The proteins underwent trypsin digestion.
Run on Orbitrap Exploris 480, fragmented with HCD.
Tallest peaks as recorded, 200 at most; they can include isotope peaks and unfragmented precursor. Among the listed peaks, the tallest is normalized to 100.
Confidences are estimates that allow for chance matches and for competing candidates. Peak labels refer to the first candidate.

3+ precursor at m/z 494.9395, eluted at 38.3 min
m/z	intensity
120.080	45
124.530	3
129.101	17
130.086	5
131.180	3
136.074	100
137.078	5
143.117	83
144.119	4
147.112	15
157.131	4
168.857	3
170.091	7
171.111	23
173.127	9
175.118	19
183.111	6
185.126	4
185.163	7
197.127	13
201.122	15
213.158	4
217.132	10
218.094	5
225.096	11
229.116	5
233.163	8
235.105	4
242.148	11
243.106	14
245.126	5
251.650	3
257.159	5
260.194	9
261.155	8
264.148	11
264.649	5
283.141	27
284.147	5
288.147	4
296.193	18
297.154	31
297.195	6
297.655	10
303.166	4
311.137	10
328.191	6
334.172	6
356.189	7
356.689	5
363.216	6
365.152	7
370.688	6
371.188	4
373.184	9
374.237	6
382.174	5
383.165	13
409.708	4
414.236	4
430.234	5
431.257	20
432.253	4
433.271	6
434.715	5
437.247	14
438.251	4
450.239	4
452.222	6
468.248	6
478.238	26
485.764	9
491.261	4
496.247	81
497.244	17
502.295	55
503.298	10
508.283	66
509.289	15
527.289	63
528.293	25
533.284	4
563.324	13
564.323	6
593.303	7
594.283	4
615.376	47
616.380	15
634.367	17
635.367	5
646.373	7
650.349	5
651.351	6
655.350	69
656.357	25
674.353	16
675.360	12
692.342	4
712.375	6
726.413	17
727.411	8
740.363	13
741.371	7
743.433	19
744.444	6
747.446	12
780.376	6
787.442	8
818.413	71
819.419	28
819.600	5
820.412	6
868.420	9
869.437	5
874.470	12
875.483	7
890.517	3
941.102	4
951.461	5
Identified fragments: 120.08 imm(F); 129.10 y1-18; 130.09 y1-17; 147.11 y1; 225.10 b2; 242.15 LAG internal; 243.11 AGN internal; 251.65 y5^2; 260.19 y2; 288.15 b6-18^2; 297.15 b6^2; 297.66 b6^2 M+1; 356.19 LAGN internal; 365.15 b4-18; 370.69 b7^2; 371.19 b7^2 M+1; 373.18 PFQ internal; 374.24 y3; 383.17 b4; 414.24 y4-17; 431.26 y4; 434.72 b8^2; 437.25 y8-17^2; 478.24 b5-18; 485.76 y9-17^2; 491.26 b9^2; 502.30 y5; 503.30 y5 M+1; 593.30 b6; 615.38 y6; 616.38 y6 M+1; 712.38 a7; 726.41 y7-17; 727.41 y7-17 M+1; 740.36 b7; 741.37 b7 M+1; 743.43 y7; 868.42 b8
Interpretation: SHGTLPFQLAGNLK (high)
Elemental formula: C67H107N19O19 | Error: -1.6 ppm | Intensity explained: 31% | Bonds covered: 10 of 13 | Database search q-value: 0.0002 | Neutral mass: 1481.797 Da | Residues the ladder does not order: S1-H2, G3-T4, L5-P6